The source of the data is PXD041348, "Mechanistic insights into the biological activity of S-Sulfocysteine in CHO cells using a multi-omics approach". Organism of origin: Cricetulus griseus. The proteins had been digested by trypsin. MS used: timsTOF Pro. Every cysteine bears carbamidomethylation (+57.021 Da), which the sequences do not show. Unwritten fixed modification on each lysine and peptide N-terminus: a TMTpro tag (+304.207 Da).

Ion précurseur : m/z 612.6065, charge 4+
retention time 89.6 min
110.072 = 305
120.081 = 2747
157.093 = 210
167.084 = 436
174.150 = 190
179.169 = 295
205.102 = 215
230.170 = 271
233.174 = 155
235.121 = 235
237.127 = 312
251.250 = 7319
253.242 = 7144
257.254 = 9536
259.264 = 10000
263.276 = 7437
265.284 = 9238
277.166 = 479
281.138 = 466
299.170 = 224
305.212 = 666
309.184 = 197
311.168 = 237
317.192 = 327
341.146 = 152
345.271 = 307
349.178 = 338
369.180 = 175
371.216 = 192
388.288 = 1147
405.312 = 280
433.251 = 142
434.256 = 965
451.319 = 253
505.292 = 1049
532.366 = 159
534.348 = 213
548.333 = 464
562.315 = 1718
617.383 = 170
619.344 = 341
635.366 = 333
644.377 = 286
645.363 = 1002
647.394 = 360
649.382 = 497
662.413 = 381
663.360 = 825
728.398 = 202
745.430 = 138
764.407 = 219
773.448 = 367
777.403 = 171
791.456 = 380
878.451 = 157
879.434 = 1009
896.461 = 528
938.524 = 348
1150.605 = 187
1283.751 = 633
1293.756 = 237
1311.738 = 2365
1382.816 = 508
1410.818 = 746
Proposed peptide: EAGTTDKVVFEQT(-h2o)K [leaning, 80%] or EAGTTDKVVFE(-h2o)QTK [doubtful, 10%]
Neutral mass: 2446.397 Da
Fragment annotation (top candidate):
110.072 = 305 unknown
120.081 = 2747 immonium F
157.093 = 210 unknown
167.084 = 436 unknown
174.150 = 190 unknown
179.169 = 295 unknown
205.102 = 215 unknown
230.170 = 271 unknown
233.174 = 155 unknown
235.121 = 235 unknown
237.127 = 312 unknown
251.250 = 7319 unknown
253.242 = 7144 unknown
257.254 = 9536 unknown
259.264 = 10000 unknown
263.276 = 7437 unknown
265.284 = 9238 unknown
277.166 = 479 unknown
281.138 = 466 unknown
299.170 = 224 unknown
305.212 = 666 tag ion
309.184 = 197 unknown
311.168 = 237 unknown
317.192 = 327 unknown
341.146 = 152 unknown
345.271 = 307 unknown
349.178 = 338 unknown
369.180 = 175 unknown
371.216 = 192 unknown
388.288 = 1147 unknown
405.312 = 280 unknown
433.251 = 142 unknown
434.256 = 965 b1
451.319 = 253 y1
505.292 = 1049 b2
532.366 = 159 unknown
534.348 = 213 unknown
548.333 = 464 unknown
562.315 = 1718 b3
617.383 = 170 unknown
619.344 = 341 unknown
635.366 = 333 a4
644.377 = 286 unknown
645.363 = 1002 unknown
647.394 = 360 unknown
649.382 = 497 unknown
662.413 = 381 y3
663.360 = 825 b4
728.398 = 202 unknown
745.430 = 138 unknown
764.407 = 219 b5
773.448 = 367 y4-H2O
777.403 = 171 unknown
791.456 = 380 y4
878.451 = 157 unknown
879.434 = 1009 b6
896.461 = 528 unknown
938.524 = 348 y5
1150.605 = 187 unknown
1283.751 = 633 unknown
1293.756 = 237 unknown
1311.738 = 2365 b7
1382.816 = 508 unknown
1410.818 = 746 unknown